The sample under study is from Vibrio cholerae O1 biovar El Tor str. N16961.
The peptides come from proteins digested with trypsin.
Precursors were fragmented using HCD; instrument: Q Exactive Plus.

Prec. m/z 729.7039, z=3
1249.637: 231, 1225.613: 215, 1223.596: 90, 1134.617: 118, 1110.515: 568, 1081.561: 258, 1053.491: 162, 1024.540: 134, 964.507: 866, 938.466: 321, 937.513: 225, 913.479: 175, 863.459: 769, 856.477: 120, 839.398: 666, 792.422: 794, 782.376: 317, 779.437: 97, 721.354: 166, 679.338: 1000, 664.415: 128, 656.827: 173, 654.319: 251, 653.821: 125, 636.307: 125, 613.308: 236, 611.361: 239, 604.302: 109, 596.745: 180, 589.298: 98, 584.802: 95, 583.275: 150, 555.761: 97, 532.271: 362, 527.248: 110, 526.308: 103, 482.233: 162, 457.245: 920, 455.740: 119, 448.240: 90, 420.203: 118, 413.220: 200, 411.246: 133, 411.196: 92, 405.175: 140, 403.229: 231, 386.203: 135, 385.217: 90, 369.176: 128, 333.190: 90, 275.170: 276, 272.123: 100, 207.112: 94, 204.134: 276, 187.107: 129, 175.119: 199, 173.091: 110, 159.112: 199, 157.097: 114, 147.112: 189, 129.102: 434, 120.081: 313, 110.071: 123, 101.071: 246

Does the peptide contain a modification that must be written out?
No, none.

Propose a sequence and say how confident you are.
VSSHATAQGVDGLTAIFEQAGK - 0.99

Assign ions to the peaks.
* 101.071 = imm. Q
* 110.071 = imm. H
* 120.081 = imm. F
* 129.102 = y1-H2O
* 147.112 = y1
* 157.097 = int(GV)
* 159.112 = a2
* 173.091 = int(AT)
* 187.107 = b2
* 204.134 = y2
* 272.123 = int(GVD)
* 275.170 = y3
* 385.217 = y4-H2O
* 386.203 = y4-NH3
* 403.229 = y4
* 405.175 = int(FEQ)
* 411.196 = b4
* 420.203 = b9++
* 482.233 = b5
* 527.248 = b11++
* 532.271 = y5
* 555.761 = b12++
* 636.307 = b7-H2O
* 653.821 = b14-H2O++
* 654.319 = b7
* 679.338 = y6
* 782.376 = b8
* 792.422 = y7
* 839.398 = b9
* 863.459 = y8
* 938.466 = b10
* 964.507 = y9
* 1053.491 = b11
* 1110.515 = b12
* 1134.617 = y11
* 1223.596 = b13
* 1249.637 = y12

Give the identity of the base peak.
Ion: y6. m/z: 679.338. Corresponds to the last 6 residues (FEQAGK), charge 1+.

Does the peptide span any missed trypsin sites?
None.

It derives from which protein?
Sucrose operon repressor ScrR, putative (VC_A0654, Q9KLT7), residues 69 to 90.